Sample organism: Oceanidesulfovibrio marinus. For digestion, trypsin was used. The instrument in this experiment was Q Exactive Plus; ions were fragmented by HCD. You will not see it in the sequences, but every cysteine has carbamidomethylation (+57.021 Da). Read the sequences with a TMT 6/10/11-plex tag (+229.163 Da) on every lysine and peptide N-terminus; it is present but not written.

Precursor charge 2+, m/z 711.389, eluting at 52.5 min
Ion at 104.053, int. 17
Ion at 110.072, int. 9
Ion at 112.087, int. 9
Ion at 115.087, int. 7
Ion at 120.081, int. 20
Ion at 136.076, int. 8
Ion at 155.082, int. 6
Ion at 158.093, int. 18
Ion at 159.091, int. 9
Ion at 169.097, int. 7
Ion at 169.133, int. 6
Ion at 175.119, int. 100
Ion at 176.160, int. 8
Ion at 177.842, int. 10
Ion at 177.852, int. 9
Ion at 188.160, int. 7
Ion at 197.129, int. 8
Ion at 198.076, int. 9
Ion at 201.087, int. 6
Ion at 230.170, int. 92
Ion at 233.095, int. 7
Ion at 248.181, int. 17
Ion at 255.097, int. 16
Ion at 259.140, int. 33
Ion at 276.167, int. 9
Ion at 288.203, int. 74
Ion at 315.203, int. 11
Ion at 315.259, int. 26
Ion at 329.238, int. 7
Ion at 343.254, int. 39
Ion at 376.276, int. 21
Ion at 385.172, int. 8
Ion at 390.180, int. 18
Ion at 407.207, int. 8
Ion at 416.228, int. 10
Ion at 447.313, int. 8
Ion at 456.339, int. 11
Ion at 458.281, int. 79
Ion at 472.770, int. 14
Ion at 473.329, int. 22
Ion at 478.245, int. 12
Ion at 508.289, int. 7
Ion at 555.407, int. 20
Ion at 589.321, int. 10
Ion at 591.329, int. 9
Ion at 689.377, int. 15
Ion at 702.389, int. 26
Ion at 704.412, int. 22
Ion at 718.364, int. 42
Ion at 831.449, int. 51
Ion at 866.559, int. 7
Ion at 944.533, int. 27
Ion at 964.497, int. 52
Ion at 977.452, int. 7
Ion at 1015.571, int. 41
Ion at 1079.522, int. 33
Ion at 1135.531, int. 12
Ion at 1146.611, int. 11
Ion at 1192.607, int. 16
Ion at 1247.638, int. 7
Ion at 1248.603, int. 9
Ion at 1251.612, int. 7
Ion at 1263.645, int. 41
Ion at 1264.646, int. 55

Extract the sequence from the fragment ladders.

Taking the precursor at m/z 711.389 with its charge of 2+, we get a neutral mass of 1420.763 Da.

The y-ion series, read from the C-terminus, with a start of 19.018 (water plus a proton):
y1 175.119: +156.101 = R
y2 276.167: +101.048 = T
y3 407.207: +131.040 = M
y4 478.245: +71.038 = A
y5 591.329: +113.084 = L/I
y6 704.412: +113.083 = L/I
y8 964.497: +260.085 = a gap that fits E + M (order open)
y9 1079.522: +115.025 = D
How far from the last y ion to MH+? 342.25 = L/I with the terminal +229.16

Reading the b ions from the N-terminus, with a proton (1.007) as the start:
b1 343.254: +342.247 = L/I with the terminal +229.16
b2 458.281: +115.027 = D
b3 589.321: +131.040 = M
b4 718.364: +129.043 = E
b5 831.449: +113.085 = L/I
b6 944.533: +113.084 = L/I
b7 1015.571: +71.038 = A
b8 1146.611: +131.040 = M
Going from the last b ion to the whole peptide (MH+ minus water): 257.15 = a gap that fits R + T (order open)

With a calculated mass of 1420.762 Da, LDMELLAMTR is the matched peptide. The masses do not tell L from I, so that choice is not read from the ladders.

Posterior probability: 0.99
Fragment matches: y1 = 175.119, tag ion = 230.170, b2 = 458.281, y8 = 964.497, b5 = 831.449, b4 = 718.364, b7 = 1015.571, b1 = 343.254, y9 = 1079.522, y2-NH3 = 259.140, b6 = 944.533, a1 = 315.259, parent-H2O++ = 702.389, y6 = 704.412, y1-NH3 = 158.093, y3-NH3 = 390.180, immonium M = 104.053, y4 = 478.245, b8 = 1146.611, b3 = 589.321, y2 = 276.167, y5 = 591.329, immonium R-NH3 = 112.087, y3 = 407.207, int. MT = 233.095